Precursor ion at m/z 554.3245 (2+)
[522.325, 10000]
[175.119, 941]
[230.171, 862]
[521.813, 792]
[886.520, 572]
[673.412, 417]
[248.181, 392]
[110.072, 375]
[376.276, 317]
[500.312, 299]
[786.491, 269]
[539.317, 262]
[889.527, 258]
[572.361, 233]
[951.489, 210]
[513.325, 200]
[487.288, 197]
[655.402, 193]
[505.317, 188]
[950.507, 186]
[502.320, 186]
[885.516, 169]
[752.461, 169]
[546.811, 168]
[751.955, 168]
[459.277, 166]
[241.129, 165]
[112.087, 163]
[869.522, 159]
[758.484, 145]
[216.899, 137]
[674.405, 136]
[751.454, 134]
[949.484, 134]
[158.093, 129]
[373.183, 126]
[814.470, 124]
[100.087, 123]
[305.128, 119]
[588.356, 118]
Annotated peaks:
112.087 → Imm-R-NH3
158.093 → y1-NH3
175.119 → y1
230.171 → intact tag
305.128 → y2-NH3
459.277 → b3
522.325 → parent-CH4SO(2+)
572.361 → b4
655.402 → b5-H2O
673.412 → b5
786.491 → b6
Proposed peptide: [TMT6plex]-GTALTLM[Oxidation]R, high, 90%
PTMs: a TMT 6/10/11-plex tag on the N-terminus and oxidation on M7
Explained intensity: 67%
Cleavages seen: 5 of 7
Organism: Rattus norvegicus

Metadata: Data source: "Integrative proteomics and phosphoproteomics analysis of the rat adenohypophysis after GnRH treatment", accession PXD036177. Origin (species): Rattus norvegicus. Experimental condition: material: adenohypophysis; multiplexed conditions: negative control and GnRH (gonadorelin) treated. Proteolysis was carried out with trypsin. Spectra were acquired by HCD fragmentation; the instrument was Q Exactive HF.